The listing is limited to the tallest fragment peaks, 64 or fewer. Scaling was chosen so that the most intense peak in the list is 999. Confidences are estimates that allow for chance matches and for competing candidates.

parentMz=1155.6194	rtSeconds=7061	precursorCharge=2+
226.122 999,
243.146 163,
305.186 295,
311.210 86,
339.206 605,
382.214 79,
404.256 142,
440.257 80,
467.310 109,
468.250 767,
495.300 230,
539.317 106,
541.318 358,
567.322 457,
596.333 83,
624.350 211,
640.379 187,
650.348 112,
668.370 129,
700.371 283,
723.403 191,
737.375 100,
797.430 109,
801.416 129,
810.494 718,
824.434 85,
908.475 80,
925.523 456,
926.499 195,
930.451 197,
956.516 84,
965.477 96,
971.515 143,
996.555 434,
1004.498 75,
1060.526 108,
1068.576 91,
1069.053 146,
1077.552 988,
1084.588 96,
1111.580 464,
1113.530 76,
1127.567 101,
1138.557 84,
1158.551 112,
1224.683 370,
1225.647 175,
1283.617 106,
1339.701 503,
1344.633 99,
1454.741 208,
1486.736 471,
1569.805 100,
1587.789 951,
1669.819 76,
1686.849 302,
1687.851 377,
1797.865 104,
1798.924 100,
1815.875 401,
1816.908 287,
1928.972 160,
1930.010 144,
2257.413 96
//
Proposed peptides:
1. GVPQIEVTFDIDAN[Deamidated]GIVHVSAK (99%)
Modifications: deamidation on N14
Molecular formula: C103H164N26O34
Matched intensity: 73%
Bond coverage: 16 of 21
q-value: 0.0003
Protein match: Stress-70 protein, mitochondrial (HSPA9, P38646)
Protein positions: 514-535
Species: Homo sapiens
Measured neutral mass: 2309.224 Da
Identified fragments: int(PQ) at 226.122, y(20)++ at 1077.552, y(15) at 1587.789, int(PQIE) at 468.250, y(8) at 810.494, int(PQI) at 339.206, y(13) at 1339.701, y(14) at 1486.736, y(11) at 1111.580, int(PQIEV) at 567.322, y(9) at 925.523, y(10) at 996.555, y(16) isotope at 1687.851, y(12) at 1224.683, y(5) at 541.318, y(16) at 1686.849, y(3) at 305.186, b(5) at 495.300, b(6) at 624.350, b(7) at 723.403, y(6) at 640.379, y(18) at 1928.972, y(20)-NH3++ at 1069.053, b(9) at 971.515, y(4) at 404.256, int(PQIEVT) at 668.370, y(17)-NH3 at 1798.924, y(15)-H2O at 1569.805, y(20)-H2O++ at 1068.576, y(17)++ at 908.475, b(4) at 382.214, y(16)-NH3 at 1669.819

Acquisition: Origin (species): Homo sapiens. Conditions of this sample: strain: HK-2; material: cells; treatment: sodium oxalate. Digestion: trypsin. The instrument in this experiment was Q Exactive; ions were fragmented by HCD.